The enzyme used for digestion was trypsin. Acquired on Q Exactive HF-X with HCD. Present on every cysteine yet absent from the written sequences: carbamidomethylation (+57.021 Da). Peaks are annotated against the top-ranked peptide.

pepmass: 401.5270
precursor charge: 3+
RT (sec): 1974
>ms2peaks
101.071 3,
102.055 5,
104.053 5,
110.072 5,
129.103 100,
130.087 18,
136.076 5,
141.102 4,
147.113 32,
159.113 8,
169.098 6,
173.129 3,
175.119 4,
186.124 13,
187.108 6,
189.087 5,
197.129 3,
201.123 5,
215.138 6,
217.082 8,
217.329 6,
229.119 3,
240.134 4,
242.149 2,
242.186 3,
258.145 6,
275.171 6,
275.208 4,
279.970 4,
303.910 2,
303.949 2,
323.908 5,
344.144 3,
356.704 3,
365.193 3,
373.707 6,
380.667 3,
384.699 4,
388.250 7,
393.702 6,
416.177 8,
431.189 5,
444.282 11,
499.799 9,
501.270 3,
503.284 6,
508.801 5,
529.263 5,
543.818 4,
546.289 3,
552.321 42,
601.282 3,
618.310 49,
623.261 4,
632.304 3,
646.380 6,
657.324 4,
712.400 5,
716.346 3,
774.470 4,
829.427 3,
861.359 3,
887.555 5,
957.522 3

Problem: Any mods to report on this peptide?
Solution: The answer is no.

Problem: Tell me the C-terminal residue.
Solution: Lysine (K)

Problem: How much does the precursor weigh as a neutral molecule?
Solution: It is 1201.559 Da, since (m/z − 1.00728) × 3 gives that value.

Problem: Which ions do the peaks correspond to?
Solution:
| m/z | ion |
|---|---|
| 147.113 | y1 +K |
| 623.261 | y5 |
| 380.667 | y6^2 +H |
| 861.359 | y7 +T |
| 431.189 | y7^2 |
| 229.119 | b2 +VE |
| 129.103 | y1-H2O |
| 130.087 | y1-NH3 |
| 201.123 | a2 |
| 101.071 | imm(Q) |
| 102.055 | imm(E) |
| 104.053 | imm(M) |
| 110.072 | imm(H) |

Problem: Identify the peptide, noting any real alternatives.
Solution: {"VEITHCGQMK": "95%"}

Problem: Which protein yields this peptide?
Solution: Protein argonaute-2 (Ago2, Q8CJG0), residues 268 to 277.